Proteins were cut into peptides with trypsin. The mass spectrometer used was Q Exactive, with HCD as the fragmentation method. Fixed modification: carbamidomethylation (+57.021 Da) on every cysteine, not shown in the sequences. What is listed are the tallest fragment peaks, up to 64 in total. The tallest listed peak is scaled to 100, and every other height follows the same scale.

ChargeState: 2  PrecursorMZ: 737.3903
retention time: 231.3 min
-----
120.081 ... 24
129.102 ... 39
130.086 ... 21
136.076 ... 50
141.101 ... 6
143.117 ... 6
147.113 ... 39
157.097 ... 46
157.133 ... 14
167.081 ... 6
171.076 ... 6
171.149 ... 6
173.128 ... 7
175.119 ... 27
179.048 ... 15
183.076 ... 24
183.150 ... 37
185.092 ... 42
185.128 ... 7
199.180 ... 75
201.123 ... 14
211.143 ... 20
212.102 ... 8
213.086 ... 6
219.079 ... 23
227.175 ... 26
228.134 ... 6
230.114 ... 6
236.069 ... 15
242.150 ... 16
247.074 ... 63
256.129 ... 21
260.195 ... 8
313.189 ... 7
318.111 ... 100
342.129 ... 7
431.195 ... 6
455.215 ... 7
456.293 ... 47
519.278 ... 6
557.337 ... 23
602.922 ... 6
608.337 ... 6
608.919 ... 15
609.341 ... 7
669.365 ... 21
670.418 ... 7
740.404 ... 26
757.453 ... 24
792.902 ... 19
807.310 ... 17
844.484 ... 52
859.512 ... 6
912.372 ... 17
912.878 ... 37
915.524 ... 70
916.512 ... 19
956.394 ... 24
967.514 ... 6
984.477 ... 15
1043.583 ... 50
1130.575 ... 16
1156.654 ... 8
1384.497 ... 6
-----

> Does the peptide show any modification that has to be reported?
None to report.

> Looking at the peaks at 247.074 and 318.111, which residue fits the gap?
Spacing 71.037 -> alanine (A), residue mass 71.037.

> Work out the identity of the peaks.
b3 318.11
y9 915.52
b2 247.07
y8 844.48
y10 1043.58
y4 456.29
y1 175.12
y7 757.45
a2 219.08
y5 557.34
y11 1156.65
y6 670.42
b4 431.20

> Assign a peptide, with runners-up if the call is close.
DMALQASSLTPAIR
How sure: 0.99

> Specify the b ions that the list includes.
b2, b3 and b4.

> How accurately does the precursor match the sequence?
Calculation gives m/z 737.3901, hence an error of +0.2 ppm.

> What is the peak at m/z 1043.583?
m/z 1043.583: y10, the last 10 residues (QASSLTPAIR), charge 1+.